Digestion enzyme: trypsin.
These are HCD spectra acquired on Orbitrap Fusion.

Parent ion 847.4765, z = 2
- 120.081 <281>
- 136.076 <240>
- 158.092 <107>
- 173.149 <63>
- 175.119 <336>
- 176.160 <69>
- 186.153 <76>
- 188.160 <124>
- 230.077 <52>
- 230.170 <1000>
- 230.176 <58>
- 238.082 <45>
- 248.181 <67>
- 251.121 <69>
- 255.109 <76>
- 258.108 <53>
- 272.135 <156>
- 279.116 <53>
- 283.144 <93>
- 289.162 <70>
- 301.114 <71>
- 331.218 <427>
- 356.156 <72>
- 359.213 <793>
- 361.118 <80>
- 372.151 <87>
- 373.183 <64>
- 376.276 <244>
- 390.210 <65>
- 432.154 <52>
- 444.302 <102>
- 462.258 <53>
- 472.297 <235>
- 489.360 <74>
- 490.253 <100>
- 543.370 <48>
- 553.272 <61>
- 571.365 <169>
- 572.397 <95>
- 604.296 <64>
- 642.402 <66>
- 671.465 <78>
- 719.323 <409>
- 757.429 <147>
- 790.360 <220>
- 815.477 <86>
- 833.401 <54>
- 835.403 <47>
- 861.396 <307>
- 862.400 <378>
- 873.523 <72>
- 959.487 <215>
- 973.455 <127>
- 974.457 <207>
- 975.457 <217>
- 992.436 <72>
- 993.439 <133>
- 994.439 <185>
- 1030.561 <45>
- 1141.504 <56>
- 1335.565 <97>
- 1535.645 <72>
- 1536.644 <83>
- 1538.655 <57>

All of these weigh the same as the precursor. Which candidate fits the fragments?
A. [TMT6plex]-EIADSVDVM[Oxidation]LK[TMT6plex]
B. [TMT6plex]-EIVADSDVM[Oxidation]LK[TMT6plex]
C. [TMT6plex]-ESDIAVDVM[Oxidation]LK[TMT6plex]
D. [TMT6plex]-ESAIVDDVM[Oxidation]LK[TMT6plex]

Candidate B. A count of matched b and y ions gives 5 for A, 8 for B, 4 for C and 4 for D.

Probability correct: 99%
Annotated peaks:
- y1, 376.28
- y2, 489.36
- b1, 359.21
- b2, 472.30
- b3, 571.37
- b4, 642.40
- b5, 757.43
- b7, 959.49
- y3-CH4SO, 572.40
- y4-CH4SO, 671.47
- y6-CH4SO, 873.52
- a1, 331.22
- a2, 444.30
- a3, 543.37
- precursor-CH4SO++, 815.48
- whole tag, 230.17
Further peaks fit a co-eluting peptide: [TMT6plex]-EMNDAAMFYTNR, 2+, precursor 846.39. Ions: y1 175.12, y2 289.16, y3 390.21, b2 490.25, y4 553.27, b3 604.30, b4 719.32, b5 790.36, b6 861.40, y8 973.46, b7 992.44